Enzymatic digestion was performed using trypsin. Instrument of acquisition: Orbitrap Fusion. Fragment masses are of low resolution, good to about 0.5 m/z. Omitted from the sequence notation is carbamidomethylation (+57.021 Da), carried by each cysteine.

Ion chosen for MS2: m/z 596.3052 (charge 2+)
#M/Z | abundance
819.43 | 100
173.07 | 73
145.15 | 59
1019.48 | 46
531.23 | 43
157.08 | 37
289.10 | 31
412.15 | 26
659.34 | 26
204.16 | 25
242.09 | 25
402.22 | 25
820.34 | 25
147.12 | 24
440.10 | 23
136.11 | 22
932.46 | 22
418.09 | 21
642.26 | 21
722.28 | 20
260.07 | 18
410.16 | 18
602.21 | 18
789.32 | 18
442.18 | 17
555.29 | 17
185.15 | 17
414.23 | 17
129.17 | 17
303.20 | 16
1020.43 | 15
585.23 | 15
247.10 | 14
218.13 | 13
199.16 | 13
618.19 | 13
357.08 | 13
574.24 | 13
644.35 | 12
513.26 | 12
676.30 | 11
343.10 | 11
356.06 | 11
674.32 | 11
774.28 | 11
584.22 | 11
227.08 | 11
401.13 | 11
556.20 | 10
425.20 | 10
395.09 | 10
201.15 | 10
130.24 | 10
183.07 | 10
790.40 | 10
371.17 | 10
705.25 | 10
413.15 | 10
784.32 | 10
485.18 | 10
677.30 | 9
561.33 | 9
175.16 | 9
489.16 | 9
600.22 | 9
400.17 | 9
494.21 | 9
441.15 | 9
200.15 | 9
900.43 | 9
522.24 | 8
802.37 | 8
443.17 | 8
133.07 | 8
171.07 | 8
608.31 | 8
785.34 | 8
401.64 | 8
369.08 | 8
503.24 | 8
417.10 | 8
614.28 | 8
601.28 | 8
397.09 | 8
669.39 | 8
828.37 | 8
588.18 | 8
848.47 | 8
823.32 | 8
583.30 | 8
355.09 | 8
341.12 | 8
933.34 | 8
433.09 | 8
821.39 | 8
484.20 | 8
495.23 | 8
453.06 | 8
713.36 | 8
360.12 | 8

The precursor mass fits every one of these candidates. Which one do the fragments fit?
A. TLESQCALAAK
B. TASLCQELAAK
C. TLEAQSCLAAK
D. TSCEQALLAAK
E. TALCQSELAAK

Choice B (TASLCQELAAK). Matching b and y ions: 8 for A, 13 for B, 8 for C, 6 for D and 10 for E.

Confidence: almost certain, 99%
What each peak is:
ion	m/z
a(2)	145.15
y(1)	147.12
b(2)	173.07
y(2)	218.13
b(3)-H2O	242.09
b(3)	260.07
y(3)	289.10
b(4)-H2O	355.09
y(4)	402.22
y(5)-H2O	513.26
y(5)	531.23
y(6)-NH3	642.26
y(6)	659.34
y(7)-NH3	802.37
y(7)	819.43
y(7) isotope	820.34
y(8)	932.46
y(8) isotope	933.34
y(9)	1019.48
y(9) isotope	1020.43